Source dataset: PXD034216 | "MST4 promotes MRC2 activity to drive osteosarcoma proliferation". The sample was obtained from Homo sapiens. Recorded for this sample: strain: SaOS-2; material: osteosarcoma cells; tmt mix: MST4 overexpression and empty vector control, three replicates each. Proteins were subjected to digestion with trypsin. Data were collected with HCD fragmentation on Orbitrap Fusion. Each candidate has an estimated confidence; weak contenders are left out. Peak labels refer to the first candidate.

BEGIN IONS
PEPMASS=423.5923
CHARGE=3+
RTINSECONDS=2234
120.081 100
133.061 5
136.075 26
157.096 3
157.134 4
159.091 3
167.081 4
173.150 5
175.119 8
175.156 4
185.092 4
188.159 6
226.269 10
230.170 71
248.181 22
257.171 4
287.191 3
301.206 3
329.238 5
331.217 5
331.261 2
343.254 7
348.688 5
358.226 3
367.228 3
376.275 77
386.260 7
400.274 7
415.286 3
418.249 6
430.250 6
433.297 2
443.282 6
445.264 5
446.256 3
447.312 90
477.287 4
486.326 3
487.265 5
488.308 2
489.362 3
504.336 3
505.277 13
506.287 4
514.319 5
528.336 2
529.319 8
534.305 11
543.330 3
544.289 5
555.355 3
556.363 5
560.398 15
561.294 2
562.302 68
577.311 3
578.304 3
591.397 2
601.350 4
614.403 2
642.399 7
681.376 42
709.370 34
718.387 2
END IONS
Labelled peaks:
mz,ion
376.275,y1 +K(tmt)
447.312,y2 +A
560.398,y3 +L
331.217,b1 +(tmt)-T
418.249,b2 +S
505.277,b3 +S
562.302,b4 +G
709.370,b5 +F
487.265,b3-H2O
544.289,b4-H2O
477.287,a3
534.305,a4
681.376,a5
120.081,imm. F
230.170,whole tag
Peptide call: (tmt)-TSSGFLAK(tmt) (99%)
Explained intensity: 69% | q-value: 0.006 | Protein match: Zinc finger FYVE domain-containing protein 16 (ZFYVE16, Q7Z3T8) | Taxon: Homo sapiens | Order not shown by the fragments: none